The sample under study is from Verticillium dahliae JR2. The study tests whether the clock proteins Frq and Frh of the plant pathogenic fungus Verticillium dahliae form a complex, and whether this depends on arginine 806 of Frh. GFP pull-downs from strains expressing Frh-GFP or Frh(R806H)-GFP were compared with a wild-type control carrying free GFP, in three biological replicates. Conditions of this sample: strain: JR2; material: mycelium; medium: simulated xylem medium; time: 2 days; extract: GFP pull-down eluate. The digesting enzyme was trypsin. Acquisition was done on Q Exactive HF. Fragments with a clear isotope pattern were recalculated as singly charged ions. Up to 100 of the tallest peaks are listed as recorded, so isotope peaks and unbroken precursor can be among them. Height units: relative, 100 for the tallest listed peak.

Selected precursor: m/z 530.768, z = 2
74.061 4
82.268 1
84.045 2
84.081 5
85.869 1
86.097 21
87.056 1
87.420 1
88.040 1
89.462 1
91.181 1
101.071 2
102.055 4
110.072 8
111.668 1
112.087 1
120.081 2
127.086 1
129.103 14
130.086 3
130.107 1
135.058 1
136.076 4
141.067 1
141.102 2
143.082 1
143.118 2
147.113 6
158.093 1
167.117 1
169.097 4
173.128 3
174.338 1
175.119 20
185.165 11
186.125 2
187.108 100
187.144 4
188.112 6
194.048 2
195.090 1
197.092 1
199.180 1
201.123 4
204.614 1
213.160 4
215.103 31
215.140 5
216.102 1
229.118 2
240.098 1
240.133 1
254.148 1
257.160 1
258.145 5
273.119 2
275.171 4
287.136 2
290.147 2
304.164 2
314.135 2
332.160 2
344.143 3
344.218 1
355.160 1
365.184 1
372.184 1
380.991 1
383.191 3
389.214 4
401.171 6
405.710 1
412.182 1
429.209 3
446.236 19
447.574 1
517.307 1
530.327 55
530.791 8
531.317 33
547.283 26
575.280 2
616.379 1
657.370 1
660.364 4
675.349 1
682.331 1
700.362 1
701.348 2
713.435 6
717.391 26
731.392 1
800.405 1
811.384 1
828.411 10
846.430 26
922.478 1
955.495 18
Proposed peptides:
  DVEGLTGNQK (secure)
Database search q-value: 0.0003
From protein: Leukotriene A(4) hydrolase (BJF96_g2708, A0A2J8CB68)
Residues: 486-495
Neutral mass: 1059.521 Da
Residues the ladder does not order: D1-V2
Matched peaks:
74.061	immonium T
84.045	immonium E-H2O
84.081	immonium K-NH3
86.097	immonium L/I
87.056	immonium N
88.040	a1
101.071	immonium Q
102.055	immonium E
129.103	y1-H2O
130.086	y1-NH3
130.107	y1-H2O iso1
147.113	y1
187.108	a2
187.144	int. LT-CO
188.112	a2 iso1
197.092	b2-H2O
201.123	int. VE-CO
215.103	b2
215.140	int. LT
229.118	int. VE
257.160	y2-H2O
258.145	y2-NH3
273.119	int. TGN
275.171	y2
344.143	b3
372.184	y3-NH3
389.214	y3
401.171	b4
429.209	y4-NH3
446.236	y4
547.283	y5
660.364	y6
700.362	y7-NH3
717.391	y7
846.430	y8